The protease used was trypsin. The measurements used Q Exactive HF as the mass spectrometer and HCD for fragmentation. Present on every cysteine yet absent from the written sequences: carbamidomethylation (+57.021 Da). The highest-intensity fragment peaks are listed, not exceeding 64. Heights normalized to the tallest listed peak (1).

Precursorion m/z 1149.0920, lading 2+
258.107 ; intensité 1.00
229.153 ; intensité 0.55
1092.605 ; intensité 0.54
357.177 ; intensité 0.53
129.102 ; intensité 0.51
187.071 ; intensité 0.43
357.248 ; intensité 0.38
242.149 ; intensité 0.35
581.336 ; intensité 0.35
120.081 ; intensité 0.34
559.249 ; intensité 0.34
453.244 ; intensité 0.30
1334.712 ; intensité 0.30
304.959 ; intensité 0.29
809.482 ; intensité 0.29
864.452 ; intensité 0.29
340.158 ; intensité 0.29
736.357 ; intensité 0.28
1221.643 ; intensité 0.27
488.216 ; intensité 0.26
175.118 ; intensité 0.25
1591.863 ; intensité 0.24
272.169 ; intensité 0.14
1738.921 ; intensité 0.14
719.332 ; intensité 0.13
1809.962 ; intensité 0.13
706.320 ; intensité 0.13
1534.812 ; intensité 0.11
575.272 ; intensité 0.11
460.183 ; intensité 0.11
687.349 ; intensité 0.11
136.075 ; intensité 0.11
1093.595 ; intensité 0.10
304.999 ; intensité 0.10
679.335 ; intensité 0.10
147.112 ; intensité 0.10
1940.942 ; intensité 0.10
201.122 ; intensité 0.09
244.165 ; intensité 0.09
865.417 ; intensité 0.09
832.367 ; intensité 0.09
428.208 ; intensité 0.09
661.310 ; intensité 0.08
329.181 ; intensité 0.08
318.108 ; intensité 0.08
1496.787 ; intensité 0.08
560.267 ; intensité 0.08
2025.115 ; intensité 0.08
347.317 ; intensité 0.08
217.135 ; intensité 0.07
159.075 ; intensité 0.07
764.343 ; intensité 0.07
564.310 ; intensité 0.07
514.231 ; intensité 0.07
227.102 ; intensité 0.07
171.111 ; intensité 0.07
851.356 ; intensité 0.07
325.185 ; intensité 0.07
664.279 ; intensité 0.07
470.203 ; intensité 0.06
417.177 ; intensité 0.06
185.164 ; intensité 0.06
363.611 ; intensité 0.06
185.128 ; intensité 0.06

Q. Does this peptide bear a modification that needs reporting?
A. No modifications to list.

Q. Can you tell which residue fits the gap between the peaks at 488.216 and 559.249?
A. The two peaks differ by 71.033; this matches alanine (A), residue mass 71.037.

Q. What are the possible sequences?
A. DAAVMAFGSILEGPEPNQLKPL - 99%

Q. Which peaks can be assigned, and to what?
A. 229.15 y2; 357.25 y3; 809.48 y7; 1092.61 y10; 1221.64 y11; 1334.71 y12; 1591.86 y15; 1738.92 y16; 1809.96 y17; 187.07 b2; 258.11 b3; 357.18 b4; 488.22 b5; 559.25 b6; 706.32 b7; 1940.94 b19; 470.20 b5-H2O; 832.37 b9-H2O; 159.08 a2; 329.18 a4; 171.11 internal AV; 201.12 internal SI; 227.10 internal PE; 242.15 internal QL; 340.16 internal PNQ; 453.24 internal PNQL; 581.34 internal PNQLK; 679.34 internal PEPNQL; 120.08 Imm-F

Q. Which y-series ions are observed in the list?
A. y2, y3, y7, y10, y11, y12, y15, y16 and y17.

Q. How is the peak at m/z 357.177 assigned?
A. m/z 357.177, ion b4, the first 4 residues (DAAV), charge 1+.